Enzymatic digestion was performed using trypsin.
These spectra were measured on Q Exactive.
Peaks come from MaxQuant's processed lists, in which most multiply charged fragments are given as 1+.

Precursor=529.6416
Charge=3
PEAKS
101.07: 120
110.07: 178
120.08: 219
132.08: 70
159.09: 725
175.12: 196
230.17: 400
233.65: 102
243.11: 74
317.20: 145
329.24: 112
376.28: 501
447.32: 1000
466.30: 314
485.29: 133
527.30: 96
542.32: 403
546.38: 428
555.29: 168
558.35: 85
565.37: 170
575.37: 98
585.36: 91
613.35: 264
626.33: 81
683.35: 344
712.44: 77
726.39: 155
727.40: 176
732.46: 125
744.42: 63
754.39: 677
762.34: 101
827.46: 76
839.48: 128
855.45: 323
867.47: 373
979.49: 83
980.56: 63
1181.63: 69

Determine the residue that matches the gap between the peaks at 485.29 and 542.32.
The difference is 57.03, which corresponds to glycine (G), residue mass 57.02.

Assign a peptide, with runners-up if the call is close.
* [TMT6plex]-SPAGANQWVAK[TMT6plex] (99%)

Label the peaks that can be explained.
101.07	imm Q
159.09	imm W
230.17	intact tag
243.11	internal-NQ
317.20	b1
376.28	y1
447.32	y2
485.29	b3
542.32	b4
546.38	y3
585.36	a5
613.35	b5
727.40	b6
732.46	y4
827.46	a7
855.45	b7

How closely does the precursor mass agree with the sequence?
The calculated m/z is 529.6400, so the error is +3.0 ppm.

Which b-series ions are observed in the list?
b1, b3, b4, b5, b6 and b7.

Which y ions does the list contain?
y1, y2, y3 and y4.